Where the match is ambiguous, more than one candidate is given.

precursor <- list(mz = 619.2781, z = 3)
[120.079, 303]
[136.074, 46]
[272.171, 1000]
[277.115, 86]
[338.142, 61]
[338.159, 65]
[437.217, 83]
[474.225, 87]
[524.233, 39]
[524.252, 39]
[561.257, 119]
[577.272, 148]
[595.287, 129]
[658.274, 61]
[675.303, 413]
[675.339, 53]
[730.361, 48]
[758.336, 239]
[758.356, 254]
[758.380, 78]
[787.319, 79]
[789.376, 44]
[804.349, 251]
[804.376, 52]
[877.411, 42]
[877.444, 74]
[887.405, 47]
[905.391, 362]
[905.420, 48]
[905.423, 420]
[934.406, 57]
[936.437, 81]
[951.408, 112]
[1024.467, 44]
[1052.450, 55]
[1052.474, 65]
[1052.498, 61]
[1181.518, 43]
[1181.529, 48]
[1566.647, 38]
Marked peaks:
272.171 → y2 +PR
474.225 → y4 +SD
561.257 → y5 +S
675.303 → y6 +N
338.159 → y6^2
804.349 → y7 +E
951.408 → y8 +F
338.142 → b3 +AEH
437.217 → b4 +V
524.252 → b5 +S
595.287 → b6 +A
758.356 → b7 +Y
905.420 → b8 +F
1052.474 → b9 +F
1181.529 → b10 +E
658.274 → y6-17
787.319 → y7-17
934.406 → y8-17
577.272 → b6-18
887.405 → b8-18
1566.647 → b14-18
120.079 → Imm-F
136.074 → Imm-Y
Peptide: AEHVSAYFFENSSDPR (secure)
Mods: none
Intensity explained: 66%
Backbone bonds with an ion: 11 of 15
Precursor neutral mass: 1854.812 Da
Order not shown by the fragments: A1-H3, S13-D14, P15-R16

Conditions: The biological material was derived from Pseudomonas syringae. Secretome of Pseudomonas syringae pv. actinidiae biovar 3 was compared after 24 h in hrp-inducing minimal medium with or without kiwifruit or tomato leaf extract. The study asks how plant signals and temperature affect type III secretion and protein secretion. Sample details: material: culture supernatant (secretome); medium: hrp-inducing minimal medium (HIM). The proteins had been digested by trypsin. The mass spectrometer was TripleTOF 5600.